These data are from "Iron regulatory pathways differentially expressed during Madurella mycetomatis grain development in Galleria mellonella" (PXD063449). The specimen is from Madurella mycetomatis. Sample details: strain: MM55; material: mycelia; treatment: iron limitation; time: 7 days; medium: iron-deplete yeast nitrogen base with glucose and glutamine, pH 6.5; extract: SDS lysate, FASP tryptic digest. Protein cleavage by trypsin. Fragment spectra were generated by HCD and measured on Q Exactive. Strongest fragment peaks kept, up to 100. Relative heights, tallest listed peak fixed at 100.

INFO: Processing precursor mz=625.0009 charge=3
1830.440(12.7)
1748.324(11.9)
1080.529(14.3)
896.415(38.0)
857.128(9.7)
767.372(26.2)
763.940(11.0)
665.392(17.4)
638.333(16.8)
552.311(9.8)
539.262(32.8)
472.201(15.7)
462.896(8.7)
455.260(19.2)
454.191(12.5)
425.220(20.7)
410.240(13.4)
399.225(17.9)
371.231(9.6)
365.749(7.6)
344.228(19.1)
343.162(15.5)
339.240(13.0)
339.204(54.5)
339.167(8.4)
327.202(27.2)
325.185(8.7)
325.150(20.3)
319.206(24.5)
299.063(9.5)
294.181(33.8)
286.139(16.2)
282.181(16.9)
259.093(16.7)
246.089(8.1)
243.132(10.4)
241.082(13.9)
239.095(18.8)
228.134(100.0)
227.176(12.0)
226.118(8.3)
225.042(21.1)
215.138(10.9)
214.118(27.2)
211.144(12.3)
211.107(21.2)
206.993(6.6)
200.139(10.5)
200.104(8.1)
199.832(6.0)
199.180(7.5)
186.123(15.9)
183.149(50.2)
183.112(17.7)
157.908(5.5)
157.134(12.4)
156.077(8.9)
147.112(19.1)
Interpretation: LNVQPIQAIEEVNMFK
ID confidence: 0.99
Alternatives: none in contention
Theoretical neutral mass: 1871.9815 Da
Error: -0.3 ppm
Share of listed intensity explained: 51%
Bond coverage: 13 of 15
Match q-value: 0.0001
Species: Madurella mycetomatis
Neutral mass: 1871.981 Da
Order not shown by the fragments: L1-N2, A8-I9
Interpreted peaks: {"b2": 228.134, "internal QPI": 339.204, "y7": 896.415, "y2": 294.181, "y4": 539.262, "b3": 327.202, "y6": 767.372, "b2-NH3": 211.107, "y3": 425.220, "internal EVN-H2O": 325.150, "b4": 455.260, "y1": 147.112, "b6": 665.392, "y5": 638.333, "internal EEVN": 472.201, "internal EVN": 343.162, "y9": 1080.529, "internal PIQA": 410.240, "a2": 200.139, "b5": 552.311, "internal VQP": 325.185}